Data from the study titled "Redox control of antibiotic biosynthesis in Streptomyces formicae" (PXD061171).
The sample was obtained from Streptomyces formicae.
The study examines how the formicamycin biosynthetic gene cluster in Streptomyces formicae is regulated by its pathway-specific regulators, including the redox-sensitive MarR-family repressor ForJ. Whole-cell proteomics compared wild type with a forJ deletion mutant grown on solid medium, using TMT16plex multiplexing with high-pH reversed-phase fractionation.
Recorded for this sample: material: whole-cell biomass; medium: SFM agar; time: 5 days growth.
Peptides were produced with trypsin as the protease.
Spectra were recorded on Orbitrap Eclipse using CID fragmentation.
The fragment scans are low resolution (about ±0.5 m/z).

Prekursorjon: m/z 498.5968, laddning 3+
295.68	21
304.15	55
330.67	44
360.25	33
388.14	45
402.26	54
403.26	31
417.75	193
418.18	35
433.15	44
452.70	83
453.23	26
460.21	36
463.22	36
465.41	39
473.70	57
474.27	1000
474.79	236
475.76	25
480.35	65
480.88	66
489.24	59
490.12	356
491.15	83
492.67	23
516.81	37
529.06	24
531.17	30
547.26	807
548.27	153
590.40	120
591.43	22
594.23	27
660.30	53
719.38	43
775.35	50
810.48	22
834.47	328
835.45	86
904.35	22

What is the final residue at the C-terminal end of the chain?
Arginine, written R.

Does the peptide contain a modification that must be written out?
Yes. Modification list: a TMTpro tag on the N-terminus.

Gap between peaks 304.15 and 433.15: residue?
Gap of 129.00 observed, consistent with residue mass 129.04 for glutamate (E).

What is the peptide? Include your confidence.
[TMTpro]-SVVEDLGGEER
Confidence: 0.99

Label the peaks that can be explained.
304.15 [y2], 433.15 [y3], 490.12 [y4], 547.26 [y5], 330.67 [y6²⁺], 775.35 [y7], 388.14 [y7²⁺], 904.35 [y8], 452.70 [y8²⁺], 590.40 [b3], 719.38 [b4], 834.47 [b5], 417.75 [b5²⁺], 474.27 [b6²⁺], 463.22 [a2], 491.15 [y4+i], 548.27 [y5+i], 591.43 [b3+i], 835.45 [b5+i]

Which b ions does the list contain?
b3, b4, b5 and b6.

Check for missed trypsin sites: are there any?
None.

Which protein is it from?
OmpA-like domain-containing protein (KY5_5146, A0A291QFB2), residues 74 to 84.

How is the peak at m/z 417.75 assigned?
m/z 417.75 is due to b5²⁺, that is, the first 5 residues (SVVED), charge 2+.